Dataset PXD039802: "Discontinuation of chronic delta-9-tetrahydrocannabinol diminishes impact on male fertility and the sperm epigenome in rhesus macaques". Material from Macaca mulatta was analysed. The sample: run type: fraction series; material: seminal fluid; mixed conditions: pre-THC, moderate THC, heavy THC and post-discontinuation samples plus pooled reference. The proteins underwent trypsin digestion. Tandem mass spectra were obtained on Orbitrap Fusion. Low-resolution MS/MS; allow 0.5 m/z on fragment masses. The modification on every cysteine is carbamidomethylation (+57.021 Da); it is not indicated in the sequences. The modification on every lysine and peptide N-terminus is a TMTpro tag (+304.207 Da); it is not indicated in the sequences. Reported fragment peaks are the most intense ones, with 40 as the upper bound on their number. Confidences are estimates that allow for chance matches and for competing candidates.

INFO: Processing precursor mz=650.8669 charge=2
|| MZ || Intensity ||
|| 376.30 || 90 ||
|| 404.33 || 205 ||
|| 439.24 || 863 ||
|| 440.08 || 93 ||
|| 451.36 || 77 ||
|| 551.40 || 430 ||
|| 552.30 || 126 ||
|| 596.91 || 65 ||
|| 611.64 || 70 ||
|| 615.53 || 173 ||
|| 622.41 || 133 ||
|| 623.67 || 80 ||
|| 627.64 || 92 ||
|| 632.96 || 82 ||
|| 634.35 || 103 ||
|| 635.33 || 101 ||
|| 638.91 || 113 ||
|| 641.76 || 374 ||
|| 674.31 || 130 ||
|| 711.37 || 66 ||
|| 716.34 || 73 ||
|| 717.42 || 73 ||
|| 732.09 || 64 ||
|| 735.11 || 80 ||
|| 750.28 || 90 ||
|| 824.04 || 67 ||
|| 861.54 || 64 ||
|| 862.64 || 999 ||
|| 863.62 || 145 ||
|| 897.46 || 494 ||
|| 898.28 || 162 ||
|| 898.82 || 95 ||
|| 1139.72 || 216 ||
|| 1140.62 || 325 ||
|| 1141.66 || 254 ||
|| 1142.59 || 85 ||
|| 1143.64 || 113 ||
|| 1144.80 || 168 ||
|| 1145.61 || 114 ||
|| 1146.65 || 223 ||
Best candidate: VFVPDYTR (very low)
Neutral mass: 1299.719 Da
Fragment ions:
376.30 a1
404.33 b1
439.24 y3
440.08 y3+i
551.40 b2
552.30 b2+i
622.41 a3
634.35 y5-NH3
641.76 p-H2O²⁺
750.28 y6
862.64 b5
863.62 b5+i
897.46 y7
898.28 y7+i